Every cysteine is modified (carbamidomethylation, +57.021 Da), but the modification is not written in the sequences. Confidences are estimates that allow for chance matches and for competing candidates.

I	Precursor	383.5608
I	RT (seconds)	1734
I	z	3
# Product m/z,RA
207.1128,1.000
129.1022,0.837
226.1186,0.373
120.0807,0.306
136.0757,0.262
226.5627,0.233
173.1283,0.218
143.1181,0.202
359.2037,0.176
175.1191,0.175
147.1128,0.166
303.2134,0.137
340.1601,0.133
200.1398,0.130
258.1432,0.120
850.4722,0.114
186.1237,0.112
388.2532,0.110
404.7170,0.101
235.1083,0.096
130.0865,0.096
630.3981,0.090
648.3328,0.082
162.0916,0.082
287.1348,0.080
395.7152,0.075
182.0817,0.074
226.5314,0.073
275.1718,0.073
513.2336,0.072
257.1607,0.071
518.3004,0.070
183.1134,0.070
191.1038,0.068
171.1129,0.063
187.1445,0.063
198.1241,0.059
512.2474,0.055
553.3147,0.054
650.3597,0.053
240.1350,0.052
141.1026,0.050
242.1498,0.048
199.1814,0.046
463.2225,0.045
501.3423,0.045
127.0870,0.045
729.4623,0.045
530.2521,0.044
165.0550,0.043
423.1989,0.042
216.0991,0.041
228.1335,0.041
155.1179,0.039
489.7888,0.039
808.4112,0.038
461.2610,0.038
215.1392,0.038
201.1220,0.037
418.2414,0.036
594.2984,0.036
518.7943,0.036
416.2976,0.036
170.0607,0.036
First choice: IGKGYEIIQK (very strong)
Modified residues: none | Calculated mass: 1147.6601 Da | Explained intensity: 33% | From protein: Zn-dependent protease-like protein (Ferpe_1909, H9UEL5) | Residues: 413-422 | Stretches of unproven order: G4-E6
Ion assignments:
- y1, 147.11
- y2, 275.17
- y3, 388.25
- y4, 501.34
- y7, 850.47
- y8(2+), 489.79
- y9(2+), 518.30
- b2, 171.11
- b6, 648.33
- y1-18, 129.10
- y1-17, 130.09
- y2-18, 257.16
- y2-17, 258.14
- b3-18(2+), 141.10
- a2, 143.12
- int. GYEI, 463.22
- Y immonium, 136.08

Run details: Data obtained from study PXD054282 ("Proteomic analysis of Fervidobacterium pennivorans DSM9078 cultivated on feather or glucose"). The sample under study is from Fervidobacterium pennivorans DSM 9078. Sample details: strain: DSM 9078; genome: CP003260. Digested with trypsin. Which instrument? Orbitrap Exploris 480.